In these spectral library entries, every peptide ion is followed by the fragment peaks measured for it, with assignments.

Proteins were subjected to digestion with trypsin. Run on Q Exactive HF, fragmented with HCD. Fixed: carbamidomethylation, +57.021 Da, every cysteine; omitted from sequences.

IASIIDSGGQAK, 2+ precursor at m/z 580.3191
129.102;3 y1-H2O
157.134;44 a2
159.076;4 internal AS
166.053;6
173.128;33
185.128;61 b2
201.123;18 y2-NH3
208.727;30
218.150;4 y2
241.262;2
254.150;44 b3-H2O
255.150;3
272.160;38 b3
277.085;5
302.067;6
302.107;8
313.644;2
314.207;4 internal SII
339.239;12
346.213;3
357.249;19 a4
366.133;10
367.234;22 b4-H2O
385.244;10 b4
403.230;3 y4
452.323;2
460.251;12 y5
470.339;3
497.852;3
547.283;34 y6
629.286;3
662.310;68 y7
758.372;3 y8-NH3
775.394;100 y8
888.473;20 y9
975.509;64 y10
977.533;3
1046.550;24 y11
1047.529;3
1081.497;3
Confidence: very high, 99%

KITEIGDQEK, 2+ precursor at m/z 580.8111
101.108;4 a1
129.092;5
129.102;100 y1-H2O
130.086;3 y1-NH3
133.043;4
136.076;5
147.113;10 y1
158.093;5
175.090;3
175.119;50
197.165;7
201.124;3
209.624;18
224.178;3 b2-H2O
242.185;14 b2
250.118;30
258.145;3 y2-H2O
261.085;3
278.113;6
302.083;12
387.187;11 y3-NH3
404.216;5 y3
484.325;27
563.293;5
571.810;32 precursor-H2O^2
572.302;23 precursor-NH3^2
576.259;22 y5
623.403;3
676.314;6
689.346;22 y6
751.458;4
757.408;6 b7
797.348;4
818.390;5 y7
865.498;17
919.438;84 y8
947.268;3
957.531;11
985.517;12
1032.521;32 y9
Confidence: very high, 99%

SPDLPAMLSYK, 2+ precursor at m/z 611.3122
129.102;2 y1-H2O
130.086;2 y1-NH3
136.075;2 imm(Y)
147.113;5 y1
157.097;17 a2
169.098;2 internal PA
185.092;16 b2
201.124;5 internal LS
209.306;5
209.330;4
211.108;2
213.087;23 internal PD
228.134;27
282.108;10 b3-H2O
300.088;2
300.118;93 b3
302.091;4
310.175;5 y2
326.171;12 internal PDL
385.208;24 a4
395.191;4 b4-H2O
397.207;12 y3
405.216;5 y7^2
413.203;17 b4
500.252;5 internal PAMLS
510.292;5 y4
532.223;2
567.799;6 y10^2
617.302;2
641.331;5 y5
712.365;7 y6
716.360;2
791.412;2 y7-H2O
809.244;2
809.422;100 y7
862.468;20
922.509;9 y8
928.187;2
993.505;2
1037.538;16 y9
Confidence: very high, 99%

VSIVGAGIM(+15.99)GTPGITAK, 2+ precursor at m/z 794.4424
120.081;6
129.103;6 y1-H2O
136.077;6
175.119;9
185.129;21
185.165;19
187.108;10 b2
200.139;10 y2-H2O
201.122;7 y2-NH3
209.819;36
218.150;6 y2
228.135;21 internal VGA
233.163;7
282.181;100 b3-H2O
284.198;32
300.192;62 b3
302.086;11
319.198;37 y3
339.202;18
371.266;8 a4
399.261;7 b4
410.236;31
467.261;9
499.332;6
586.357;94 y6
595.808;7
644.846;20 y14^2
736.380;6
744.428;31 y8
745.417;7
762.364;9
891.460;51 y9
892.448;7
997.568;10 y11-CH4SO
1004.531;19 y10
1061.563;54 y11
1125.609;26
1132.598;28 y12
1189.621;96 y13
1288.678;10 y14
Confidence: very high, 99%